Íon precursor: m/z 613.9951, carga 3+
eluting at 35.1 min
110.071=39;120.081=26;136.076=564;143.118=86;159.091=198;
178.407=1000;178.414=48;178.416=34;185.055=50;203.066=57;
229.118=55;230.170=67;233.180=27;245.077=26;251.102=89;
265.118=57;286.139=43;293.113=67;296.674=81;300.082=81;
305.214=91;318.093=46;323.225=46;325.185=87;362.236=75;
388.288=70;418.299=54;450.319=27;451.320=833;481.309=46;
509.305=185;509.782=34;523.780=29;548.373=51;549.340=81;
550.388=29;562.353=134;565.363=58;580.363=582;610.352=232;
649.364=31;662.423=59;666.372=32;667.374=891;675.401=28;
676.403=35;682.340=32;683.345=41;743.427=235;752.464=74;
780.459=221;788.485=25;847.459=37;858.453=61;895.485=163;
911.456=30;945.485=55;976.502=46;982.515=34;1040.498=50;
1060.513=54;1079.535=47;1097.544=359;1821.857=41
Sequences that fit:
#1 (tmtpro)-GFTGIDSDYEK(tmtpro), near certain, 99%
Modified residues: a TMTpro tag on the N-terminus and a TMTpro tag on K11 | Formula: C70[13C]14H128N14[15N]4O27 | Theoretical neutral mass: 1838.9547 Da | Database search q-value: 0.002 | Protein's organism: Homo sapiens | Order taken from the database: none
Annotation:
b4 667.374
y1 451.320
y2 580.363
immonium Y 136.076
b8 1097.544
y3 743.427
b3 610.352
b5 780.459
b2 509.305
b6 895.485
y2-H2O 562.353
tag ion 305.214
int. DSD-H2O 300.082
b1 362.236
a5 752.464
int. YE 293.113
y4 858.453
int. DS 203.066
int. YE-CO 265.118
y5 945.485
int. ID 229.118
y6 1060.513
int. DS-H2O 185.055
b8-H2O 1079.535
a2 481.309
int. DSD 318.093
int. GID 286.139
b7 982.515
b4-H2O 649.364
immonium F 120.081

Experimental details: Organism of origin: Homo sapiens. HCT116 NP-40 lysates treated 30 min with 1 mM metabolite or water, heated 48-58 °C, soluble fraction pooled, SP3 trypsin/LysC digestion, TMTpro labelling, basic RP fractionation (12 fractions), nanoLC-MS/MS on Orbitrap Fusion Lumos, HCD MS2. Sample conditions: strain: HCT116; material: cell lysate; extract: soluble fraction after 48-58 °C heat gradient; multiplexed treatments: water control, O-acetyl-ADP-ribose, ADP-ribose, nicotinamide, NAD, AMP (1 mM each). Digestion was done with trypsin. Spectra from Orbitrap Fusion Lumos, fragmentation method HCD.